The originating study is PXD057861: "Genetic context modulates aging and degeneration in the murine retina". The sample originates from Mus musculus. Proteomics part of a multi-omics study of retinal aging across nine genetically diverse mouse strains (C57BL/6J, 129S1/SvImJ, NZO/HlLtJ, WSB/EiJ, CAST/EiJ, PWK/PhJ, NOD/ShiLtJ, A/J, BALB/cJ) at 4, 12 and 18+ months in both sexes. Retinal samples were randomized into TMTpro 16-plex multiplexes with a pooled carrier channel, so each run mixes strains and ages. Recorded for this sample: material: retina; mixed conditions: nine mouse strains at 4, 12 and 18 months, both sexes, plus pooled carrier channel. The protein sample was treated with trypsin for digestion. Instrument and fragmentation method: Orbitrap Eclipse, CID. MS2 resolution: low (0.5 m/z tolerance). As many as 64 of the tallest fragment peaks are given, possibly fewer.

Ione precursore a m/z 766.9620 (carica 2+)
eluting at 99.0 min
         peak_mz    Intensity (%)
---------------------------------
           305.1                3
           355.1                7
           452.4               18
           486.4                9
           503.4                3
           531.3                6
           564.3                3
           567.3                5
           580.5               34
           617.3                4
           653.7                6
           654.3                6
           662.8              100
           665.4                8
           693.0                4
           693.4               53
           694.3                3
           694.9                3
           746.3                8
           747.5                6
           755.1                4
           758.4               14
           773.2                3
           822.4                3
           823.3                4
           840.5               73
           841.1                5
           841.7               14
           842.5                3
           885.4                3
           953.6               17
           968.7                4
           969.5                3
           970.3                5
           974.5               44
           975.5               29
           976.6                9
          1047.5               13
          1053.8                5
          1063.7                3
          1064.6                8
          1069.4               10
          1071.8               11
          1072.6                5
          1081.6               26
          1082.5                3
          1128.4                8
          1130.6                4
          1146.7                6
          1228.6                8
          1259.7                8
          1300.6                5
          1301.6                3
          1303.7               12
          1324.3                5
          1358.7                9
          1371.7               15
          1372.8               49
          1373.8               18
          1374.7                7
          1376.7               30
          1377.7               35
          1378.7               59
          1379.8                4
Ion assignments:
486.4: y4+
840.5: y7+
953.6: y8+
1081.6: y9+
452.4: b1+
580.5: b2+
693.4: b3+
1047.5: b6+
1146.7: b7+
1259.7: b8+
1358.7: b9+
1063.7: y9-H2O+
1064.6: y9-NH3+
665.4: a3+
694.3: b3+ M+1
1082.5: y9+ M+1
Proposed peptide: [TMTpro]-FQIPQEVLVR (confidence 99%)
Mods: a TMTpro tag on the N-terminus; Elemental formula: C65[13C]7H118N16[15N]2O18; Monoisotopic mass: 1531.9047 Da; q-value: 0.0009; Protein: Rod cGMP-specific 3',5'-cyclic phosphodiesterase subunit beta (Pde6b, P23440); Protein's organism: Mus musculus; Order not shown by the fragments: P4-E6